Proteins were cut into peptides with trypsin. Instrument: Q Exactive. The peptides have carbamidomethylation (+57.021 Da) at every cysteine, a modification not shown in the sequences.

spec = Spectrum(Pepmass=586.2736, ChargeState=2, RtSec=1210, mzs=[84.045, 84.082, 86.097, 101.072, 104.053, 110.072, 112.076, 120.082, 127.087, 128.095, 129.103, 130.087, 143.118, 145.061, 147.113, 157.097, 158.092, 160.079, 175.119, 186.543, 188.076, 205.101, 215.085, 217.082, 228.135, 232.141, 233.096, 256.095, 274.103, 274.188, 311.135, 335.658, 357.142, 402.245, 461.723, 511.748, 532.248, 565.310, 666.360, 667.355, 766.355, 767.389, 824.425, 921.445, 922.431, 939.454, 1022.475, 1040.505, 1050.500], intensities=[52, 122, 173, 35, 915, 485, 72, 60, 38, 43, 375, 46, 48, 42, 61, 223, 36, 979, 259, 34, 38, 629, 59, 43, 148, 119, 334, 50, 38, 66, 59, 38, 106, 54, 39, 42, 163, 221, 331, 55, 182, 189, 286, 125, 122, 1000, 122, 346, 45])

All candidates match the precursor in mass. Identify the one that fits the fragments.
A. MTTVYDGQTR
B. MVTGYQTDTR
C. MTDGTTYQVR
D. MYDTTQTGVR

C, namely MTDGTTYQVR. Matches among the b and y ions: 4 for A, 2 for B, 9 for C and 3 for D.

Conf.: 99%
Annotation: 939.454 [y8] | 104.053 [imm M] | 205.101 [a2] | 1040.505 [y9] | 233.096 [b2] | 666.360 [y5] | 824.425 [y7] | 175.119 [y1] | 565.310 [y4] | 228.135 [internal-QV] | 921.445 [y8-H2O] | 922.431 [y8-NH3] | 274.188 [y2] | 215.085 [b2-H2O] | 402.245 [y3] | 84.045 [imm Q-NH3] | 256.095 [internal-TDG-H2O] | 217.082 [internal-TD] | 511.748 [y9-H2O++] | 274.103 [internal-TDG] | 158.092 [y1-NH3] | 101.072 [imm Q]